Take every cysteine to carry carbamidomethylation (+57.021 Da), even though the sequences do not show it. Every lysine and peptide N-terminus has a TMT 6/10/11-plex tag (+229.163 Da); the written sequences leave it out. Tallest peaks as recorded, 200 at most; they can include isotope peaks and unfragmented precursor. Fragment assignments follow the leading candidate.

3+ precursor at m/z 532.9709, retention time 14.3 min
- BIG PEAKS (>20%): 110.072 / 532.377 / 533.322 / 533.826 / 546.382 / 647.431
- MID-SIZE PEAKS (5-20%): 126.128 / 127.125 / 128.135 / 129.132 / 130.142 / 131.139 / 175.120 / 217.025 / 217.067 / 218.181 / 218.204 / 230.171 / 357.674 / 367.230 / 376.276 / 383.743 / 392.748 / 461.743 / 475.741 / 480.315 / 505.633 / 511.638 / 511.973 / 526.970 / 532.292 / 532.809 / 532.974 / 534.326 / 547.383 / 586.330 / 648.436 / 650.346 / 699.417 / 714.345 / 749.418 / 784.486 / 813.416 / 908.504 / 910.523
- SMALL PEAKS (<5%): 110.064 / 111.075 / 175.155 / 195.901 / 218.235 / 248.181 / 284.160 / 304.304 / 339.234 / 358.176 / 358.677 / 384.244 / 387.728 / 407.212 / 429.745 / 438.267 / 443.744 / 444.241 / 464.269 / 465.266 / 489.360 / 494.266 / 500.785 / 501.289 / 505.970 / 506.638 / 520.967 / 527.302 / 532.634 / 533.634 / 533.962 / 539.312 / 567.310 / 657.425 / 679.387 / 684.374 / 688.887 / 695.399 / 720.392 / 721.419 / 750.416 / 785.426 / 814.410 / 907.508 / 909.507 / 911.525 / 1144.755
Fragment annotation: 376.276 (y1), 489.360 (y2), 546.382 (y3), 647.431 (y4), 784.486 (y5), 392.748 (y5 2+), 367.230 (b1), 438.267 (b2), 567.310 (b3), 284.160 (b3 2+), 714.345 (b4), 357.674 (b4 2+), 813.416 (b5), 407.212 (b5 2+), 475.741 (b6 2+), 383.743 (y5-H2O 2+), 650.346 (b4-CH4SO), 749.418 (b5-CH4SO), 339.234 (a1), 539.312 (a3), 511.638 (parent-CH4SO 3+), 526.970 (parent-H2O 3+), 532.974 (parent 3+), 110.072 (immonium H), 230.171 (intact tag), 126.128 (reporter), 127.125 (reporter), 128.135 (reporter), 129.132 (reporter), 130.142 (reporter), 131.139 (reporter), 111.075 (immonium H iso1), 358.176 (b4 2+ iso1), 358.677 (b4 2+ iso2), 384.244 (y5-H2O 2+ iso1), 511.973 (parent-CH4SO 3+ iso1), 527.302 (parent-H2O 3+ iso1), 547.383 (y3 iso1), 648.436 (y4 iso1), 750.416 (b5-CH4SO iso1)
Proposed peptide: HAEM(ox)VHTGLK - 0.99
PTMs: oxidation on M4; Calculated mass: 1595.8859 Da; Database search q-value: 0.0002; Precursor neutral mass: 1595.891 Da; Stretches of unproven order: none

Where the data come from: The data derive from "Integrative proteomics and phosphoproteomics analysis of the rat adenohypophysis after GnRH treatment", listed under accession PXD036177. Sampled organism(s): Rattus norvegicus. Experimental condition: material: adenohypophysis; multiplexed conditions: negative control and GnRH (gonadorelin) treated. Enzymatic digestion was performed using trypsin. Acquired on Q Exactive HF with HCD.